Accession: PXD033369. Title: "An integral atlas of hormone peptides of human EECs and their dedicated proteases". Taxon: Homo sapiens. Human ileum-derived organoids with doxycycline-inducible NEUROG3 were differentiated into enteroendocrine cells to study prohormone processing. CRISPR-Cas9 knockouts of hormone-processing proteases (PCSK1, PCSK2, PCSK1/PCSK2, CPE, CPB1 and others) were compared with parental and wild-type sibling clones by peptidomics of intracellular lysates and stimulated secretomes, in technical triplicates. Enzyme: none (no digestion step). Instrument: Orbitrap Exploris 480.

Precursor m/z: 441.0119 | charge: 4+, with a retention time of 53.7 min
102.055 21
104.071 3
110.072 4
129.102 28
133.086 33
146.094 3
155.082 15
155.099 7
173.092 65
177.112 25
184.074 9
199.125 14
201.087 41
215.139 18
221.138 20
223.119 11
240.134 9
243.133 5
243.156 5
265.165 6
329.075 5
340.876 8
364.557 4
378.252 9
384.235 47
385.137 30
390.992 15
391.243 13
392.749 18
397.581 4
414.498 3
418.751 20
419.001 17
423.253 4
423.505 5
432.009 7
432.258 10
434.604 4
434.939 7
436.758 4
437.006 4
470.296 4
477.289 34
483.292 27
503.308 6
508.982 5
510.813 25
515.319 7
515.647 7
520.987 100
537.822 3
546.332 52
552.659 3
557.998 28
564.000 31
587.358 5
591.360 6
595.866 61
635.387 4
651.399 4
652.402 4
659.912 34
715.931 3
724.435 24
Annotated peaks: 378.252 y6++; 510.813 y8++ +HQ; 340.876 y8+++; 546.332 y9++ +A; 364.557 y9+++; 595.866 y10++ +V; 397.581 y10+++; 659.912 y11++ +K; 724.435 y12++ +E; 483.292 y12+++; 520.987 y13+++ +L; 390.992 y13++++; 564.000 y14+++ +E; 423.253 y14++++; 201.087 b2 +AE; 537.822 y9-NH3++; 587.358 y10-NH3++; 651.399 y11-NH3++; 173.092 a2; 436.758 precursor-NH3++++; 215.139 internal-EL-CO; 243.133 internal-EL; 470.296 internal-LEKV; 102.055 immonium E; 110.072 immonium H; 391.243 y13++++ isotope; 423.505 y14++++ isotope; 437.006 precursor-NH3++++ isotope
Interpretation: AELEKVAHQLQALRR-(amid)
Confidence: firm
Chemical formula: C76H133N27O21
Error: +0.9 ppm
Matched intensity: 56%
Protein's organism: Homo sapiens
Precursor neutral mass: 1760.018 Da
Residues whose order the peaks leave open: H8-Q9, L10-R15